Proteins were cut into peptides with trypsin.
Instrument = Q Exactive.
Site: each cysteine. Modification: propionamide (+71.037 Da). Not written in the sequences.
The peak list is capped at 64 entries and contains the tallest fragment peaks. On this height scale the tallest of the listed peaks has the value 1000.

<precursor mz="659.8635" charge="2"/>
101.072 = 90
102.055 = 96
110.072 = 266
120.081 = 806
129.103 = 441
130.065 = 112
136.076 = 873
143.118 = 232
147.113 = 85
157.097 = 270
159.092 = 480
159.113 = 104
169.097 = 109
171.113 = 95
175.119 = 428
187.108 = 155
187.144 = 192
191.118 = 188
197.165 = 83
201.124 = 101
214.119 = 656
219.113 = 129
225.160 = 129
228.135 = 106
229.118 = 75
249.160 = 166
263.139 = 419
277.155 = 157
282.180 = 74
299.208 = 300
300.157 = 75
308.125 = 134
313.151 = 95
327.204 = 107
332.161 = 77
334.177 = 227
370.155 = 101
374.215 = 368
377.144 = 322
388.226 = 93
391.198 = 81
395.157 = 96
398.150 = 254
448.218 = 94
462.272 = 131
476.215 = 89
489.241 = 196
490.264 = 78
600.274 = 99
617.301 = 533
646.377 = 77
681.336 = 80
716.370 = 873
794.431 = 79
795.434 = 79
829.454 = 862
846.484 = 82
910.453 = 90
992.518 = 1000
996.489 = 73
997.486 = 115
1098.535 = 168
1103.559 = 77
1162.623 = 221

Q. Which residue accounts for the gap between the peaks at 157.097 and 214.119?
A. The two peaks differ by 57.022; this matches glycine (G), residue mass 57.021.

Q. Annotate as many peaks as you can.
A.
- 175.119: y(1)
- 374.215: y(3)
- 489.241: y(4)
- 617.301: y(5)
- 716.370: y(6)
- 829.454: y(7)
- 992.518: y(8)
- 1162.623: y(10)
- 157.097: b(2)
- 214.119: b(3)
- 327.204: b(4)
- 490.264: b(5)
- 600.274: y(5)-NH3
- 129.103: a(2)
- 299.208: a(4)
- 462.272: a(5)
- 143.118: int GL-CO
- 171.113: int GL
- 228.135: int VQ
- 249.160: int LY-CO
- 277.155: int LY
- 334.177: int GLY
- 101.072: immonium Q
- 136.076: immonium Y

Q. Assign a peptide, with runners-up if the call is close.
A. GVGLYLVQDAQR (firm, 99%)

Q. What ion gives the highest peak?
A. Ion: y(8). m/z: 992.518. Corresponds to the last 8 residues (YLVQDAQR), charge 1+.

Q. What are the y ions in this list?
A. y1, y3, y4, y5, y6, y7, y8 and y10.

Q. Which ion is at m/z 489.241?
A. Ion y(4) is the peak at m/z 489.241: the last 4 residues (DAQR), charge 1+.